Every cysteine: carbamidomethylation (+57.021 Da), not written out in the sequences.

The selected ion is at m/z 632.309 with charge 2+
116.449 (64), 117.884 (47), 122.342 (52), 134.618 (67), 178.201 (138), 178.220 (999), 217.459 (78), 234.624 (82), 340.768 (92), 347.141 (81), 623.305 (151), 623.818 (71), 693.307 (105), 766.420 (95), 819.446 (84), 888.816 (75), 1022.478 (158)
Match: QISK[GG]QGMSDR
How sure: 0.60
Precursor neutral mass: 1262.603 Da
Explained peaks: {"693.307": "y6", "1022.478": "y8", "623.305": "p-H2O²⁺"}

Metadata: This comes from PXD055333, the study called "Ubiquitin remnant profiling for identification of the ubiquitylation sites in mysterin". Sample from Homo sapiens. Sample details: strain: HEK293T; material: cells; genotype: mysterin RZ finger mutant (H4509A) overexpression; extract: K-ε-GG ubiquitin remnant peptide enrichment. Protease: trypsin. Instrument used: Orbitrap Fusion Lumos. Fragmentation used: HCD.